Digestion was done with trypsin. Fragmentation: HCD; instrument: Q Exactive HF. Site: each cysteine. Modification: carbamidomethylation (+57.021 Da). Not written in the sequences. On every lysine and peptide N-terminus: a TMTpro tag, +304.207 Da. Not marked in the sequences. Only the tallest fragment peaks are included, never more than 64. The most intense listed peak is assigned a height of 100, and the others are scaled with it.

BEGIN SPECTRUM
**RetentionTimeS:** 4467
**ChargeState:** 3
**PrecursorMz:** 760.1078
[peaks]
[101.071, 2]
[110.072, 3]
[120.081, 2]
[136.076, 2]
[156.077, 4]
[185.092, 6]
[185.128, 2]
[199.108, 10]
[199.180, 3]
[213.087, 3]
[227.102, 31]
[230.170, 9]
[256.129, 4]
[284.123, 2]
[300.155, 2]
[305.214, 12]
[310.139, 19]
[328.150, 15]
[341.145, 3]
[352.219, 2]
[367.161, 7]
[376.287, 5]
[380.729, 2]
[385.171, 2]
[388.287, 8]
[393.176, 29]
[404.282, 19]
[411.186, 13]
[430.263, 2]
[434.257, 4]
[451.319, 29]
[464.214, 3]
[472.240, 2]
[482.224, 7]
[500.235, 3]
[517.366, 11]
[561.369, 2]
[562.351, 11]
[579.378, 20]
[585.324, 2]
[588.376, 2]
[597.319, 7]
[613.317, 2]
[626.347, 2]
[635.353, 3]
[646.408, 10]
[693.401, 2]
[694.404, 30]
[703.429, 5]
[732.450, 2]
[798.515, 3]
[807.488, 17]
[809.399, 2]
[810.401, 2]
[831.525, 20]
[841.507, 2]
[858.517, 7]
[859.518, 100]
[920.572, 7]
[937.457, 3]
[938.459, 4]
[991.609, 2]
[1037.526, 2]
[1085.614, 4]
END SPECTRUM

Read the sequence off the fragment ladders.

The neutral mass of the precursor (m/z 760.1078, 3+) is 2277.302 Da.

The y ladder begins at 19.018 (water plus a proton) and is read from the C-terminus:
y1 451.319: +432.301 = K(+304.21)
y2 579.378: +128.059 = Q
y3 694.404: +115.026 = D
y4 807.488: +113.084 = L/I
y5 920.572: +113.084 = L/I
y6 991.609: +71.037 = A
Intact peptide (MH+) less the final y ion: 1286.70 = a gap (residues unknown)

Series: b; read from: N-terminus; start: a proton (1.007):
b1 404.282: +403.275 = V with the terminal +304.21
b2 517.366: +113.084 = L/I
b3 646.408: +129.042 = E
b4 703.429: +57.021 = G
b(n) 859.518: +156.089 = a mass that would fit R, or G + V
b(n) 1085.614: +226.096 = a mass that would fit E + P

Between the cleavages of b 1085.614 and y 991.609, by the precursor mass: 202.09 = a mass that would fit A + M, or T + T

That gives VLEG[gap 156.089][gap 226.096][gap 202.09]ALLDQK; these steps do not settle the rest. Read L as L or I.

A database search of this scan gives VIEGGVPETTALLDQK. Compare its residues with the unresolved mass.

GV weighs 156.090, for the gap of 156.089.
PE weighs 226.095, for the gap of 226.096.
TT weighs 202.095, for the gap of 202.09.
The whole peptide comes to 2277.308 Da, against 2277.302 measured.

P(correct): 99%
Fragment annotation: [(859.518, "b6"), (227.102, "PE internal"), (694.404, "y3"), (451.319, "y1"), (579.378, "y2"), (831.525, "a6"), (404.282, "b1"), (310.139, "PET-H2O internal"), (807.488, "y4"), (328.150, "PET internal"), (305.214, "tag ion"), (517.366, "b2"), (562.351, "y2-NH3"), (199.108, "PE-CO internal"), (646.408, "b3"), (920.572, "y5"), (703.429, "b4"), (376.287, "a1"), (1085.614, "b8"), (500.235, "PETTA internal"), (300.155, "IEG internal"), (991.609, "y6"), (561.369, "y2-H2O"), (101.071, "Imm-Q"), (841.507, "b6-H2O"), (613.317, "PETTAL internal"), (185.128, "AL internal")]